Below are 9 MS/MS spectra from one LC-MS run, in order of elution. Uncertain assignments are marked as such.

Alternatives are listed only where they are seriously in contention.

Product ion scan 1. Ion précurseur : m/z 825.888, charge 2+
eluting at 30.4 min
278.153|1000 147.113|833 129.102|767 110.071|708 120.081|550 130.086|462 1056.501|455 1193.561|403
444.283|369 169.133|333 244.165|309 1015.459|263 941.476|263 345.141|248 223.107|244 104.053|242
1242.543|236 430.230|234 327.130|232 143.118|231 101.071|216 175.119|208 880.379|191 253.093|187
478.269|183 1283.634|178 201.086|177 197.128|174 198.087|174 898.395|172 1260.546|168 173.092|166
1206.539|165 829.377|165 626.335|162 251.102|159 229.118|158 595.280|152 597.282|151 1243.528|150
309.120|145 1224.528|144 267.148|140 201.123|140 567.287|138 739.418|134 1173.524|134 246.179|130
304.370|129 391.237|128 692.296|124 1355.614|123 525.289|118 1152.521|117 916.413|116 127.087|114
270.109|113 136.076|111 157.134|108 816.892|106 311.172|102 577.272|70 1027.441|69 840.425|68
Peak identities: y1 = 147.113, y2 = 278.153, y3 = 391.237, y4 = 478.269, y7 = 840.425, y8 = 941.476, y9 = 1056.501, y10 = 1193.561, y10 2+ = 597.282, b2 = 201.086, b4 = 345.141, b6 = 595.280, b9 = 898.395, b11 = 1173.524, b12 = 1260.546, y1-H2O = 129.102, y1-NH3 = 130.086, b3-H2O = 270.109, b4-H2O = 327.130, b6-H2O = 577.272, b7-H2O = 692.296, b9-H2O = 880.379, b10-H2O = 1027.441, b12-H2O = 1242.543, b12-NH3 = 1243.528, b13-H2O = 1355.614, a2 = 173.092, a6 = 567.287, parent-H2O 2+ = 816.892, SI internal = 201.123, HD internal = 253.093, Q immonium = 101.071, M immonium = 104.053, H immonium = 110.071, F immonium = 120.081
Best hit: EASGIHDTSFQSIMK
Posterior probability: 75%

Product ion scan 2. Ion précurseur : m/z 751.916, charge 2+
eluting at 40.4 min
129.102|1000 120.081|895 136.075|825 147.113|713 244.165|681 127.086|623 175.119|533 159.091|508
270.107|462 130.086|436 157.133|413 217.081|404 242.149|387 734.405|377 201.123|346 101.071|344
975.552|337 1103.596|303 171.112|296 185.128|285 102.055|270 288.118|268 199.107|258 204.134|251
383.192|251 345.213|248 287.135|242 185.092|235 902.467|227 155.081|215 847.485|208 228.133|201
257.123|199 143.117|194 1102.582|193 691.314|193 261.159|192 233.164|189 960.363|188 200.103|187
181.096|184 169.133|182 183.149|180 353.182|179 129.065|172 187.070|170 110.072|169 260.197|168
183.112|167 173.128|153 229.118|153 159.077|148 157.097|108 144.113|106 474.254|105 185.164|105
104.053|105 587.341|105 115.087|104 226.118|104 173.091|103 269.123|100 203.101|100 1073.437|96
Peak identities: y1 = 147.113, y2 = 244.165, y3 = 345.213, y4 = 474.254, y5 = 587.341, y6 = 734.405, y7 = 847.485, y8 = 975.552, y9 = 1103.596, b2 = 287.135, y1-H2O = 129.102, y1-NH3 = 130.086, b2-H2O = 269.123, b2-NH3 = 270.107, b3-NH3 = 383.192, a1 = 144.113, Q immonium = 101.071, E immonium = 102.055, F immonium = 120.081
Best hit: K[+43.0058]DIQQIFIETPK
Posterior probability: 80%
Close rivals: [+43.0058]-KDIQQIFIETPK, probability 10%

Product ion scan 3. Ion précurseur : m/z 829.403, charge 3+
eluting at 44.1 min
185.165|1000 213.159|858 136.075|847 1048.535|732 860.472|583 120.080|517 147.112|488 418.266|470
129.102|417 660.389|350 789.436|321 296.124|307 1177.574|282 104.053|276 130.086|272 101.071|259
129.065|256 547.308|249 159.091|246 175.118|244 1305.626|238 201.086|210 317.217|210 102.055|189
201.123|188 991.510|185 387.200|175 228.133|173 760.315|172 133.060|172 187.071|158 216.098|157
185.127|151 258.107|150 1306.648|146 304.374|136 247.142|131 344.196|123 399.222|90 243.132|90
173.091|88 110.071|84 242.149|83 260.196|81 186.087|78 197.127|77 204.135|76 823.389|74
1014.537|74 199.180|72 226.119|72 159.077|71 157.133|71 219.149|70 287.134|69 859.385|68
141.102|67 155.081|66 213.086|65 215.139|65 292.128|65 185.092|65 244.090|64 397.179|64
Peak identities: y1 = 147.112, y2 = 260.196, y3 = 317.217, y4 = 418.266, y5 = 547.308, y6 = 660.389, y7 = 789.436, y8 = 860.472, y9 = 991.510, y10 = 1048.535, y11 = 1177.574, y13 = 1305.626, b2 = 213.159, b3 = 344.196, y1-H2O = 129.102, y1-NH3 = 130.086, y4-NH3 2+ = 201.123, a2 = 185.165, GA internal = 129.065, AS internal = 159.077, AE-CO internal = 173.091, GAG internal = 186.087, EG internal = 187.071, AE internal = 201.086, EL-CO internal = 215.139, ASG internal = 216.098, EL internal = 243.132, GAE internal = 258.107, AASG internal = 287.134, YQ internal = 292.128, Q immonium = 101.071, E immonium = 102.055, M immonium = 104.053, Y immonium = 136.075
Best hit: VIMSTYQAASGAGAEGMAELETGIK selected as M+1
Posterior probability: 99%
Formula: C105H173N27O38S2; Matched intensity: 72%; Cleavages seen: 14 of 24; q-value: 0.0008

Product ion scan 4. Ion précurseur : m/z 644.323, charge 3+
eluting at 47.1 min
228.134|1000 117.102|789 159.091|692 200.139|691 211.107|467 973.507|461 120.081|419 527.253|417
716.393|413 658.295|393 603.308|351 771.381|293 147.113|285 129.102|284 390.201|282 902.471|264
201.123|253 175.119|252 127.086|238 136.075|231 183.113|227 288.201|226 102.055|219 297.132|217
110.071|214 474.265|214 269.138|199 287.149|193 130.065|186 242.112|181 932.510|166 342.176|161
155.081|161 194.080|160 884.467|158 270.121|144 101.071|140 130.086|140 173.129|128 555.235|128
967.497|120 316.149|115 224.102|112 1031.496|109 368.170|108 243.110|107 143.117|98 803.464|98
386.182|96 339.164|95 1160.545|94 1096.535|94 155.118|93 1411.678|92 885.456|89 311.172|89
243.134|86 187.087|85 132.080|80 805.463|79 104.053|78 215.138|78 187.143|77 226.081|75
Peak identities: y1 = 147.113, y3 = 390.201, y4 = 527.253, y5 = 658.295, y6 = 771.381, y7 = 884.467, y8 = 1031.496, y9 = 1160.545, b2 = 228.134, b3 = 342.176, y1-H2O = 129.102, y1-NH3 = 130.086, y3-NH3 2+ = 187.087, y8-CH4SO = 967.497, y12-CH4SO = 1411.678, b2-NH3 = 211.107, a2 = 200.139, LSD internal = 316.149, Q immonium = 101.071, E immonium = 102.055, M immonium = 104.053, H immonium = 110.071
Best hit: VQNLSDLEM[+15.9949]LLMHNEK selected as M+1
Posterior probability: 99%
Formula: C81H136N22O28S2; Matched intensity: 41%; Cleavages seen: 10 of 15; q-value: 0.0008

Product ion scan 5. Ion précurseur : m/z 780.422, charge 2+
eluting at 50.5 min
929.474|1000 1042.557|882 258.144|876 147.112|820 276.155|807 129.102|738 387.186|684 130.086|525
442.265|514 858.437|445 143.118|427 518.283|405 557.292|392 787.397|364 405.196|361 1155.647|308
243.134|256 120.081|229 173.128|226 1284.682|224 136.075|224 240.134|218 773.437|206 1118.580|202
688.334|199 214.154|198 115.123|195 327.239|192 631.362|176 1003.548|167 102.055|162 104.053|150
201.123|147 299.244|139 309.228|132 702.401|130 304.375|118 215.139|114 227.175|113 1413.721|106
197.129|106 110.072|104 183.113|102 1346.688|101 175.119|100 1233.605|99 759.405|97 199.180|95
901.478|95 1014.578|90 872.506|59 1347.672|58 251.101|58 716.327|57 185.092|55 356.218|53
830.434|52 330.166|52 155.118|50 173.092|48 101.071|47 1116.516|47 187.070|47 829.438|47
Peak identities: y1 = 147.112, y2 = 276.155, y3 = 405.196, y4 = 518.283, y5 = 631.362, y6 = 702.401, y7 = 773.437, y8 = 872.506, y9 = 1003.548, y10 = 1118.580, y11 = 1233.605, y12 = 1346.688, b2 = 214.154, b3 = 327.239, b4 = 442.265, b5 = 557.292, b6 = 688.334, b7 = 787.397, b8 = 858.437, b9 = 929.474, b10 = 1042.557, b11 = 1155.647, b12 = 1284.682, b13 = 1413.721, y1-H2O = 129.102, y1-NH3 = 130.086, y2-H2O = 258.144, y3-H2O = 387.186, b2-NH3 = 197.129, b3-H2O = 309.228, a1 = 115.123, a3 = 299.244, a7 = 759.405, a9 = 901.478, LL-CO internal = 199.180, LE-CO internal = 215.139, LL internal = 227.175, LE internal = 243.134, LLE internal = 356.218, E immonium = 102.055, M immonium = 104.053
Best hit: K[+14.0157]AIDDMVAALLEEK
Posterior probability: 90%
Formula: C68H118N16O23S; Matched intensity: 83%; Cleavages seen: 12 of 13; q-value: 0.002

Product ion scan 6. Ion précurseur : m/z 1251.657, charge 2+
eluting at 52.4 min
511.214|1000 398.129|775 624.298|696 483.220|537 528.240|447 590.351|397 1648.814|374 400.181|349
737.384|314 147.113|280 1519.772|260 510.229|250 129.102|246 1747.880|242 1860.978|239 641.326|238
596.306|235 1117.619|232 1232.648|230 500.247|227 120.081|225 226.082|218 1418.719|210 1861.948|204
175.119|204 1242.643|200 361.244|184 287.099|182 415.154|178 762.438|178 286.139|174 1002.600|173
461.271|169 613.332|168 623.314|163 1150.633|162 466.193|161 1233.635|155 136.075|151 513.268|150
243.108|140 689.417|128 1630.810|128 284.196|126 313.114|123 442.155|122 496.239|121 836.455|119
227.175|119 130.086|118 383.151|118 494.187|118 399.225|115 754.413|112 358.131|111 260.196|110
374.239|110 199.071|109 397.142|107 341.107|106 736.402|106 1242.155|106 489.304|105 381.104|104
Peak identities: y1 = 147.113, y2 = 260.196, y3 = 361.244, y4 = 489.304, y5 = 590.351, y6 = 689.417, y9 = 1002.600, y10 = 1117.619, y11 = 1232.648, y12 = 1418.719, y13 = 1519.772, y14 = 1648.814, y15 = 1747.880, y16 = 1860.978, b2 = 243.108, b3 = 358.131, b4 = 415.154, b5 = 528.240, b6 = 641.326, b7 = 754.413, y1-H2O = 129.102, y1-NH3 = 130.086, y14-H2O = 1630.810, b2-NH3 = 226.082, b3-NH3 = 341.107, b4-H2O = 397.142, b4-NH3 = 398.129, b5-H2O = 510.229, b5-NH3 = 511.214, b6-H2O = 623.314, b6-NH3 = 624.298, b7-H2O = 736.402, b7-NH3 = 737.384, b8-NH3 = 836.455, a5 = 500.247, a6 = 613.332, parent-H2O 2+ = 1242.155, parent-NH3 2+ = 1242.643, LI internal = 227.175, GLI internal = 284.196, DGL internal = 286.139, NDG internal = 287.099, DGLI internal = 399.225, NDGL internal = 400.181
Best hit: QNDGLILVETWDDANKVTQTIK selected as M+1
Posterior probability: 99%
Formula: C109H177N29O38; Matched intensity: 75%; Cleavages seen: 18 of 21; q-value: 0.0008

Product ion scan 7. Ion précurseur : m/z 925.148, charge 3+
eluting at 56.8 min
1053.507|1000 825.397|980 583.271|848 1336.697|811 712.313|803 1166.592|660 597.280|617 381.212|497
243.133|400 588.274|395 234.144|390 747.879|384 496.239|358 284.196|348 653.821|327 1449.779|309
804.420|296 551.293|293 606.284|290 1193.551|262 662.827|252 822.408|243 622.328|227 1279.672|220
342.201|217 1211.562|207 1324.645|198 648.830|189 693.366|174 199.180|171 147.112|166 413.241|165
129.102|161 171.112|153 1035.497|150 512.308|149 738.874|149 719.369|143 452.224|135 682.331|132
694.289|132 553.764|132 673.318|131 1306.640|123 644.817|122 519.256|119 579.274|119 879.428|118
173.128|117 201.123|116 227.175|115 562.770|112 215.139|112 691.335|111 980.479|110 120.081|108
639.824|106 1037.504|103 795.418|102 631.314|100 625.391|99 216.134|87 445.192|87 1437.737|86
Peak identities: no ion series assigned
Best hit: unidentified

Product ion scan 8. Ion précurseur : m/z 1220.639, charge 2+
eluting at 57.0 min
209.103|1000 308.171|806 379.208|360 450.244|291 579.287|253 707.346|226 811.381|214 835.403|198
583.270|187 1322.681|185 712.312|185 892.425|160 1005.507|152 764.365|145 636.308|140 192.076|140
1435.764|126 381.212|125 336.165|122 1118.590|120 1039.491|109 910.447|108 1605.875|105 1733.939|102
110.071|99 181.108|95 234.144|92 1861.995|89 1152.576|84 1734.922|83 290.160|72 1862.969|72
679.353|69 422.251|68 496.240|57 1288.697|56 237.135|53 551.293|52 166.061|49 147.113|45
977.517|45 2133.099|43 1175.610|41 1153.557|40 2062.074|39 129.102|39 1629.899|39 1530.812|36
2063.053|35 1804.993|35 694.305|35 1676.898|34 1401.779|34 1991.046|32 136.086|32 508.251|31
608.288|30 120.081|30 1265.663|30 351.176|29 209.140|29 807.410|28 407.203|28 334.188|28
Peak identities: no ion series assigned
Best hit: no peptide assigned

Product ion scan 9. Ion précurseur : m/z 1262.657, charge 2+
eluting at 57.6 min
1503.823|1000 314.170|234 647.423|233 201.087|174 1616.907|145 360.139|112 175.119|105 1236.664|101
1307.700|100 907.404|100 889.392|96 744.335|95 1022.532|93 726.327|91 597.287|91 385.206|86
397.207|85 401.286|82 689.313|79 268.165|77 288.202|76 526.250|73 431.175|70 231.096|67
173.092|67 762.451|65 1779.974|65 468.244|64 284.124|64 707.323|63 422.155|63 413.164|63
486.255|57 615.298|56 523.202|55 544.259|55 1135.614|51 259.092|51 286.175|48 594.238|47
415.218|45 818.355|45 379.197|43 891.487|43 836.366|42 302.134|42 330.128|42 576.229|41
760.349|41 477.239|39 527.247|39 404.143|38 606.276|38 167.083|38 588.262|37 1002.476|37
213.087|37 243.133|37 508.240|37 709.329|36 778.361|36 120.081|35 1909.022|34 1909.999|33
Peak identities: y1 = 175.119, y2 = 288.202, y3 = 401.286, y5 = 647.423, y6 = 762.451, y7 = 891.487, y8 = 1022.532, y9 = 1135.614, y10 = 1236.664, y11 = 1307.700, y13 = 1503.823, y14 = 1616.907, y15 = 1779.974, y16 = 1909.022, b2 = 201.087, b3 = 314.170, b4 = 385.206, b5 = 486.255, b6 = 615.298, b7 = 744.335, b8 = 907.404, b5-H2O = 468.244, b6-H2O = 597.287, b7-H2O = 726.327, b8-H2O = 889.392, b9-H2O = 1002.476, a2 = 173.092, a3 = 286.175, TE-H2O internal = 213.087, TE internal = 231.096, EL internal = 243.133, EE internal = 259.092, PVA internal = 268.165, ATE-H2O internal = 284.124, ATE internal = 302.134, TEE internal = 360.139, EEY-H2O internal = 404.143, ELAT internal = 415.218, EEY internal = 422.155, ATEE internal = 431.175, TEEY internal = 523.202, F immonium = 120.081
Best hit: AELATEEYLPVATIMEDFVILR selected as M+1
Posterior probability: 99%
Formula: C115H183N25O36S; Matched intensity: 80%; Cleavages seen: 18 of 21; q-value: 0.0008

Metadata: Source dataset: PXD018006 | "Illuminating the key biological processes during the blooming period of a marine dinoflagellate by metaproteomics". Organism of origin: Prorocentrum donghaiense. Metaproteomic comparison of field-collected cells of the bloom-forming marine dinoflagellate Prorocentrum donghaiense at non-bloom, mid-bloom and late-bloom stages, asking how high biomass growth is sustained under low CO2 and inorganic nutrients. The deposited runs appear to be high-pH fractions of peptide samples. Trypsin digestion, Strata-X C18 desalting, high-pH reversed-phase fractionation into 10 fractions, each analysed twice by nano-LC-MS/MS on a Q Exactive HF, data-dependent top-30 acquisition, label-free. The sample: material: cells (field phytoplankton); setting: coastal sea, dinoflagellate bloom area; extract: tryptic peptides, high-pH reversed-phase fraction. Peptides were produced with trypsin as the protease. The peptide ions were fragmented by HCD; the mass spectrometer was Q Exactive HF.